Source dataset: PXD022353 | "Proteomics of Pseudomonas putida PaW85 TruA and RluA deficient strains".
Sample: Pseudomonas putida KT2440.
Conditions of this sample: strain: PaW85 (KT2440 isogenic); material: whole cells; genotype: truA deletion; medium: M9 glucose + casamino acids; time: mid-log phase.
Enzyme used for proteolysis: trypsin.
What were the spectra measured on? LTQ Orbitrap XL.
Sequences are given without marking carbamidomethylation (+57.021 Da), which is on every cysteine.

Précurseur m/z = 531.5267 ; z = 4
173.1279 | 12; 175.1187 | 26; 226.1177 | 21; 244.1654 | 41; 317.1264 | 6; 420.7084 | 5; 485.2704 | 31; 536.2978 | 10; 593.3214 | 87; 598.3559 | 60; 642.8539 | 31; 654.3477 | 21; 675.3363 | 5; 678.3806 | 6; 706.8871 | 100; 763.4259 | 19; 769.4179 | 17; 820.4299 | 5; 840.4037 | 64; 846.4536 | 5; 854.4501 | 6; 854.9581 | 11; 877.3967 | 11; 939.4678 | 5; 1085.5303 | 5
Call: VGCVIVRDGEVVGEGWHVR
Match probability: 90%
Modified residues: only the fixed ones
Elemental formula: C92H147N29O27S
Calculated mass: 2122.0742 Da
Explained intensity: 25%
Backbone bonds with an ion: 8 of 18
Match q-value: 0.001
From protein: Riboflavin biosynthesis protein RibD (ribD, Q88QH9)
Residues: 35-53
Taxon: Pseudomonas putida
Neutral mass: 2122.078 Da
Ion assignments:
ion	m/z
y1	175.1187
y5	654.3477
y7	840.4037
y7(2+)	420.7084
y8	939.4678
y15(2+)	854.4501
y18(3+)	675.3363
b3	317.1264
b10	1085.5303
y15(2+) isotope	854.9581